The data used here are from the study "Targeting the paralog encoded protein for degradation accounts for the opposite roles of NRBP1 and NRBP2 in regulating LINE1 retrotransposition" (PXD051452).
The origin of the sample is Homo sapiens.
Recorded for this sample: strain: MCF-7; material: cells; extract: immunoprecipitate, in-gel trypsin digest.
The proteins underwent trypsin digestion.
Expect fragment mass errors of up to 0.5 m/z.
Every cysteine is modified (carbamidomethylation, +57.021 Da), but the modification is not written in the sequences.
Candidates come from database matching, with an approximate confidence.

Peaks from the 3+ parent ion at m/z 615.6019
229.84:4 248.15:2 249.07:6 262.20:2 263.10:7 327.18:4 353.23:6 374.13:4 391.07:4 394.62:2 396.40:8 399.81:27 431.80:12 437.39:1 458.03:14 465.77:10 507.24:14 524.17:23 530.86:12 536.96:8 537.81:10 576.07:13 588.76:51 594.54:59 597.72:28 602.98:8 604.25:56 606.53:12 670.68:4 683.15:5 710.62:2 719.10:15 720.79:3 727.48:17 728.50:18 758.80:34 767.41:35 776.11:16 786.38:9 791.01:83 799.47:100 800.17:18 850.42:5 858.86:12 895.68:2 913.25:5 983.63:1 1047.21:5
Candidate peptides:
1. NM(+15.99)EKEHM(+15.99)DAINHDTK, almost certain, 99%
Mods: oxidation on M2 and oxidation on M7
Theoretical neutral mass: 1843.7829 Da
Precursor mass error: +0.5 ppm
Cleavages seen: 7 of 14
Residues whose order the peaks leave open: N1-M2, K4-H6, I10-D13, T14-K15
Fragment ions: y2 +TK 248.15, y6 727.48, y7++ +A 399.81, y8 +D 913.25, y9++ +M(+15.99) 530.86, b2 +NM(+15.99) 262.20, b3 +E 391.07, b8 1047.21, b8++ 524.17, b13++ 799.47, b3-NH3 374.13, b6-H2O 767.41, b7-H2O++ or b7-NH3++ 458.03